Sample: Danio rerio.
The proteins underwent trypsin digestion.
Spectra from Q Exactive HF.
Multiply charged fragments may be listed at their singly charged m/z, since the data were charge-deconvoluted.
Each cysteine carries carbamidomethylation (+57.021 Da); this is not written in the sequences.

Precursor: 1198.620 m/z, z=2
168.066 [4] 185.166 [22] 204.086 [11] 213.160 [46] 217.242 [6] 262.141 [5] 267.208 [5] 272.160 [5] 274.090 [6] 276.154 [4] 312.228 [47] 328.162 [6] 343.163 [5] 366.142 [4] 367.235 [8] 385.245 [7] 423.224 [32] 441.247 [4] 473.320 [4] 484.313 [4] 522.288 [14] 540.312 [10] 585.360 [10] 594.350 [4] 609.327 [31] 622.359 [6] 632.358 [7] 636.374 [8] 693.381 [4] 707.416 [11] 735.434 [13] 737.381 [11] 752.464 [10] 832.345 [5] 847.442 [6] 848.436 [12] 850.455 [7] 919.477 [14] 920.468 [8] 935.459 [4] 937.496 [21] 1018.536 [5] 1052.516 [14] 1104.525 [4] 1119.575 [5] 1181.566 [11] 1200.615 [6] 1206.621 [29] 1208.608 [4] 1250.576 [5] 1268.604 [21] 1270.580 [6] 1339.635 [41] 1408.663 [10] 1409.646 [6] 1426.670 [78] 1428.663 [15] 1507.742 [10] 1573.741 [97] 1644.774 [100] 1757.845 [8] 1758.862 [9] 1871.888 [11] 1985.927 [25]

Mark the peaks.
y2 +EK = 276.154 | y3 +F = 423.224 | y4 +V = 522.288 | y5 +S = 609.327 | y6 +Q = 737.381 | y7 +L = 850.455 | y8 +S = 937.496 | y9 +D = 1052.516 | y10 +E = 1181.566 | y11 +S = 1268.604 | y12 +A = 1339.635 | y13 +S = 1426.670 | y14 +F = 1573.741 | y15 +A = 1644.774 | y16 +L = 1757.845 | y17 +N = 1871.888 | y18 +N = 1985.927 | b2 +VL = 213.160 | b3 +V = 312.228 | b7 = 752.464 | y8-H2O = 919.477 | y8-NH3 = 920.468 | y11-H2O = 1250.576 | y13-H2O = 1408.663 | y13-NH3 = 1409.646 | b6-NH3 = 622.359 | b7-NH3 = 735.434 | a2 = 185.166 | int VNN = 328.162 | int VNNL = 441.247 | y16 M+1 = 1758.862

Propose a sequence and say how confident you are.
VLVVNNLAFSASEDSLQSVFEK
Estimated confidence: near certain, 99%

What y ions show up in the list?
y2, y3, y4, y5, y6, y7, y8, y9, y10, y11, y12, y13, y14, y15, y16, y17 and y18.

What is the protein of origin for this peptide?
Nucleolin (ncl, F1R6L6), residues 466 to 487.